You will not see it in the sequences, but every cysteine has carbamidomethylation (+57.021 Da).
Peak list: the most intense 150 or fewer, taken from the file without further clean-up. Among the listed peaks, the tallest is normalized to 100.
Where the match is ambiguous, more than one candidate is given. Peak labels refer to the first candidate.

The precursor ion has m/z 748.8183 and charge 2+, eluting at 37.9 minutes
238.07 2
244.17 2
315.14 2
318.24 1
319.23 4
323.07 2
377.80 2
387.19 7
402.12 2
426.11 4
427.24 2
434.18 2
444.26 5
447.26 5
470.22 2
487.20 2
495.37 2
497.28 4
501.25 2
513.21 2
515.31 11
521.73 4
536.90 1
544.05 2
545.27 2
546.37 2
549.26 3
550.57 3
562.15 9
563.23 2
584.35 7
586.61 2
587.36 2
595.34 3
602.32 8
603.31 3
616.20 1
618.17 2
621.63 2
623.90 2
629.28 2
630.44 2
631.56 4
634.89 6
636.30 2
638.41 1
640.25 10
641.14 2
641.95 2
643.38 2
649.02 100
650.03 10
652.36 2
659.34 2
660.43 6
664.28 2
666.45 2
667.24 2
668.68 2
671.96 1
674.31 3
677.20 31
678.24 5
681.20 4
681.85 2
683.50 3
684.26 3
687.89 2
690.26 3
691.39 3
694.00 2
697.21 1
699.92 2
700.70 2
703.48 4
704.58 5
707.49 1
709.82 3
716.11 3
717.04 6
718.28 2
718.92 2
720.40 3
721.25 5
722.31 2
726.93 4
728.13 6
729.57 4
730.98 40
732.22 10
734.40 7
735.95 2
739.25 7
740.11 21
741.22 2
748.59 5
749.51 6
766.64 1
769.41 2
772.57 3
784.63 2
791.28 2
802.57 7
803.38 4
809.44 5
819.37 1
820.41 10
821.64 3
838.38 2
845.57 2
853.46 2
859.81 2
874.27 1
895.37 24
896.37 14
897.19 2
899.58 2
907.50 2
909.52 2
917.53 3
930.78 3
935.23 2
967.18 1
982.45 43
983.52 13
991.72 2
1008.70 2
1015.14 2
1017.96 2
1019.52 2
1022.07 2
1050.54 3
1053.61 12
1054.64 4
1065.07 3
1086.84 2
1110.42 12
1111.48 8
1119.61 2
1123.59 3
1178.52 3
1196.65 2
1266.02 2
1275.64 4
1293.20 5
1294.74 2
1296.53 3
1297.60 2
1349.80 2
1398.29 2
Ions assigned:
319.23	y(3) +DGK
447.26	y(5) +GA
562.15	y(6) +D
677.20	y(7) +D
895.37	y(9) +FA
982.45	y(10) +S
1053.61	y(11) +A
1110.42	y(12) +G
1296.53	y(13) +W
649.02	y(13)²⁺
387.19	b(3) +AEW
444.26	b(4) +G
515.31	b(5) +A
602.32	b(6) +S
820.41	b(8) +FA
1050.54	b(10) +DD
1178.52	b(12) +GA
545.27	y(6)-NH3
659.34	y(7)-H2O
497.28	b(5)-H2O
584.35	b(6)-H2O
487.20	a(5)
740.11	p-H2O²⁺
563.23	y(6)+i
603.31	b(6)+i
678.24	y(7)+i
896.37	y(9)+i
983.52	y(10)+i
1054.64	y(11)+i
1111.48	y(12)+i
1297.60	y(13)+i
Sequence: AEWGASFADDGADGK, 0.99
Mods: none
Formula: C64H89N17O25
Error: +0.3 ppm
Intensity explained: 51%
Bond coverage: 9 of 14
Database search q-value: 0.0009
Protein's organism: Acanthamoeba castellanii

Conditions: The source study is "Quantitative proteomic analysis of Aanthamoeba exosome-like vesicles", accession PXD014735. The sample was sourced from Acanthamoeba castellanii. Sample conditions: strain: ATCC 30010; material: extracellular vesicles from culture supernatant; medium: PYG medium (proteose peptone yeast extract glucose); extract: exosome-like vesicle protein, trypsin digest, desalted. Peptides were generated by digestion with trypsin. Acquisition details: instrument LTQ Orbitrap, fragmentation CID. The fragment scans are low resolution (about ±0.5 m/z).